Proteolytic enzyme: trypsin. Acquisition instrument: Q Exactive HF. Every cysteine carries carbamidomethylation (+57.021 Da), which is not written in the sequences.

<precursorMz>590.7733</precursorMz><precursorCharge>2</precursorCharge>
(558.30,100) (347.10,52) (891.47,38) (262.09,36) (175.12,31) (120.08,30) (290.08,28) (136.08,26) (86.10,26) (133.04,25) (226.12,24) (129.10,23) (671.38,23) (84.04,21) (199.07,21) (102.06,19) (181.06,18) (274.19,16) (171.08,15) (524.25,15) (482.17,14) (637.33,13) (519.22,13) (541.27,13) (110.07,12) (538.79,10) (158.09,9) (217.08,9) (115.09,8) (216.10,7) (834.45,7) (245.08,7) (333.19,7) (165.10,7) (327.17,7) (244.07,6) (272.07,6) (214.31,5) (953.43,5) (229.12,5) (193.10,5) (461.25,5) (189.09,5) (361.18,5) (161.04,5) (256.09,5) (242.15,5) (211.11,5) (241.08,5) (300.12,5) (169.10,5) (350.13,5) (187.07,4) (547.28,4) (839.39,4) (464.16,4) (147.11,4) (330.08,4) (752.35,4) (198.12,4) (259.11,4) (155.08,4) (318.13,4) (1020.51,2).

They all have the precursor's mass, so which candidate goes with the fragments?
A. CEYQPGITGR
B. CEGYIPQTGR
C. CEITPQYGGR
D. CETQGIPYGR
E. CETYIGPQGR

The answer is B. b and y ions matched to peaks: 5 for A, 10 for B, 4 for C, 4 for D and 4 for E.

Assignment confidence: 99%
Assignments:
Imm-E-H2O: 84.04
Imm-L/I: 86.10
Imm-E: 102.06
a1+: 133.04
Imm-Y: 136.08
y1-NH3+: 158.09
y1+: 175.12
internal-EG: 187.07
internal-PQ-CO: 198.12
internal-PQ: 226.12
a2+: 262.09
b2-H2O+: 272.07
b2+: 290.08
internal-PQT: 327.17
y3+: 333.19
b3+: 347.10
internal-EGY: 350.13
y4+: 461.25
y5-NH3+: 541.27
y5+: 558.30
y6+: 671.38
y7+: 834.45
y8+: 891.47
y9+: 1020.51